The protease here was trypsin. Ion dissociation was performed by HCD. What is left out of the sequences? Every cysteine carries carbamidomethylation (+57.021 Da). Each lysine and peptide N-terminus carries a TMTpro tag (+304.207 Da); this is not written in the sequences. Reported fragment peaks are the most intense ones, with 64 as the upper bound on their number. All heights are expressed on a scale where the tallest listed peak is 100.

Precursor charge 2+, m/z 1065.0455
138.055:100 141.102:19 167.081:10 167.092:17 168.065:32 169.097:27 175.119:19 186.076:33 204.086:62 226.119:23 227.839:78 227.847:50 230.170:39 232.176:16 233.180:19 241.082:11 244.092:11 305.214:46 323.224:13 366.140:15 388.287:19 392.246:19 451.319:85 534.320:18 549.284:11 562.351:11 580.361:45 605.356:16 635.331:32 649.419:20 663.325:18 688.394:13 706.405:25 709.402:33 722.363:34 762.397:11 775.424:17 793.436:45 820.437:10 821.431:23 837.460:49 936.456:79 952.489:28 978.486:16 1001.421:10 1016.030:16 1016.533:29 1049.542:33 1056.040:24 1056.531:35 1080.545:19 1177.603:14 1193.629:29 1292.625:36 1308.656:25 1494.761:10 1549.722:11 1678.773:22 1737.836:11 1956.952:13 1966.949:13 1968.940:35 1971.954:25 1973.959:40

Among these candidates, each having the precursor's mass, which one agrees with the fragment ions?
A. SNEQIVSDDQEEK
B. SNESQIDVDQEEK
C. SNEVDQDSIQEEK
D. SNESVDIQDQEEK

The answer is D.

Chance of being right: 0.99
Assignments:
- internal NE, 244.092
- cleaved tag, 305.214
- b1, 392.246
- y1, 451.319
- y2-18, 562.351
- y2, 580.361
- b3, 635.331
- y3, 709.402
- b4, 722.363
- a5, 793.436
- y4-17, 820.437
- b5, 821.431
- y4, 837.460
- b6, 936.456
- y5, 952.489
- b7, 1049.542
- precursor-18^2+, 1056.040
- precursor-17^2+, 1056.531
- y6, 1080.545
- b8, 1177.603
- y7, 1193.629
- b9, 1292.625
- y8, 1308.656
- y10, 1494.761
- b11, 1549.722
- b12, 1678.773
- y12, 1737.836